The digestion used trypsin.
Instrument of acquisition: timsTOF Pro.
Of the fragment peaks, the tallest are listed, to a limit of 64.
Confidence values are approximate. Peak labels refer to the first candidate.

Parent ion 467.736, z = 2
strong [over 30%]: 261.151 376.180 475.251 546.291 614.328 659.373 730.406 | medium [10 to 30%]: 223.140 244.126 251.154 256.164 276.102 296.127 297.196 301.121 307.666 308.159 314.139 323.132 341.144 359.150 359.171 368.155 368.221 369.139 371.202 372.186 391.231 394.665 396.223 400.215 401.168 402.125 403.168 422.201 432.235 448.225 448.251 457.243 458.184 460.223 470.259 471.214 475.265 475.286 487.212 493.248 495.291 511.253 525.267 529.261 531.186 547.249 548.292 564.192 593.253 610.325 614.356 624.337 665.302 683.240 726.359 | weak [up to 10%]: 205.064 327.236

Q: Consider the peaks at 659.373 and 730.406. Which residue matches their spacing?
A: The gap equals 71.033 and corresponds to alanine (A), which has a residue mass of 71.037.

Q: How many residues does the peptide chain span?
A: Residues: 9.

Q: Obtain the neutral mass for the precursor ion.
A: 933.457 Da, from (m/z − 1.00728) × 2.

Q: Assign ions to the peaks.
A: 376.180 is y3; 475.251 is y4; 546.291 is y5; 659.373 is y6; 730.406 is y7; 205.064 is b2; 276.102 is b3; 460.223 is b5; 457.243 is y4-H2O; 529.261 is y5-NH3; 396.223 is b5-CH4SO; 495.291 is b6-CH4SO; 256.164 is internal ALA

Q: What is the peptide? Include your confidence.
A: GM(ox)ALAVDNK (very strong)